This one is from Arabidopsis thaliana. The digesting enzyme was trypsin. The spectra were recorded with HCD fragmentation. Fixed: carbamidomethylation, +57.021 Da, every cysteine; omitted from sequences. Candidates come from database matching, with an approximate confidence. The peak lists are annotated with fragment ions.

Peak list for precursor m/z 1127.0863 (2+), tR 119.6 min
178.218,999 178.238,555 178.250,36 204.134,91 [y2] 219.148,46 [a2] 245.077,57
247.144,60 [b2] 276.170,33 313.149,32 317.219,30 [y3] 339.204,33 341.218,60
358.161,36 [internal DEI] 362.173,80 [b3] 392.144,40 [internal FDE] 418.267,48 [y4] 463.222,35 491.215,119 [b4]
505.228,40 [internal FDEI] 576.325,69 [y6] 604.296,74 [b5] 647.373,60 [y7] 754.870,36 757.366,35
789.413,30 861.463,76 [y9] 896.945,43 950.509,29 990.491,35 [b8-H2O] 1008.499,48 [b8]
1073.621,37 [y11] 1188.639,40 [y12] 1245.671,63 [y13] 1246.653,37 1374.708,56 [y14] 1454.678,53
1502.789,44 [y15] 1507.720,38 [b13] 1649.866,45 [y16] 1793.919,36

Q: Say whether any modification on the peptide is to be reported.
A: No, there is none to report.

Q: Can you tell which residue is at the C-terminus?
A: It is lysine (K).

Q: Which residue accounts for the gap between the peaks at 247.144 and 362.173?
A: The gap comes to 115.029. The residue that fits is aspartate (D), residue mass 115.027.

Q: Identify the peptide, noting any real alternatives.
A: VFDEIFKEGDLVDVAGTTIGK (confidence 99%)

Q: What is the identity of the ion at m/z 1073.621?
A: The signal at m/z 1073.621 is annotated y11: the last 11 residues (LVDVAGTTIGK), charge 1+.

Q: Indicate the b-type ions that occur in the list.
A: b2, b3, b4, b5, b8 and b13.

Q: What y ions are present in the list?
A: y2, y3, y4, y6, y7, y9, y11, y12, y13, y14, y15 and y16.

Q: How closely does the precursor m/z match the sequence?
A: Theoretical m/z = 1127.0861, thus error = +0.2 ppm.